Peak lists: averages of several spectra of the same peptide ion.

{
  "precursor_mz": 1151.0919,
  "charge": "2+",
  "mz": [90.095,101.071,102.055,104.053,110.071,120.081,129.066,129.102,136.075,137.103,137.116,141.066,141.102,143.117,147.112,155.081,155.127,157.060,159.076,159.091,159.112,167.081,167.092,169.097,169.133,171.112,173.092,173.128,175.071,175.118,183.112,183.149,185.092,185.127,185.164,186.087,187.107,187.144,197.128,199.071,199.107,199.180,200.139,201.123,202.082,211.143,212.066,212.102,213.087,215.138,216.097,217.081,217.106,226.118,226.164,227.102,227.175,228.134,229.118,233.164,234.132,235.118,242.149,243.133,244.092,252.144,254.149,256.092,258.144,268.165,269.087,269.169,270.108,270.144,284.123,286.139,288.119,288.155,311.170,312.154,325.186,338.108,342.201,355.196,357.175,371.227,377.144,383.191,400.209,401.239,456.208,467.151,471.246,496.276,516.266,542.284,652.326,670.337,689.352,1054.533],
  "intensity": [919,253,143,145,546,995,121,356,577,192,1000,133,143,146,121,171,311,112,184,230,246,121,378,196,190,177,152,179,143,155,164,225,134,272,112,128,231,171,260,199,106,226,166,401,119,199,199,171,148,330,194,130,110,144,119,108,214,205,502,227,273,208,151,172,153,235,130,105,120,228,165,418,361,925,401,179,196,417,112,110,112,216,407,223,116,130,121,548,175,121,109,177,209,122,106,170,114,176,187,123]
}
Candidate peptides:
* SSILDATIFLADK[+8.0142]NDFAAMNK[+8.0142] (prob. 99%)
Calculated monoisotopic mass: 2300.1693 Da | From protein: RutC family protein YoaB (yoaB, P0AEB7) | Position in protein: 58-78 | Protein's organism: Escherichia coli
Matched peaks:
155.127: y1 +K[+8.0142]
269.169: y2 +N
400.209: y3 +M
471.246: y4 +A
542.284: y5 +A
689.352: y6 +F
1054.533: y9 +K[+8.0142]ND
175.071: b2 +SS
288.155: b3 +I
401.239: b4 +L
516.266: b5 +D
137.116: y1-H2O
252.144: y2-NH3
157.060: b2-H2O
270.144: b3-H2O
670.337: b7-H2O
270.108: int(DAT-H2O)
288.119: int(DAT)
342.201: int(ILD)
377.144: int(NDF)
104.053: imm(M)
120.081: imm(F)

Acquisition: Sample: Escherichia coli. Fragmented by HCD.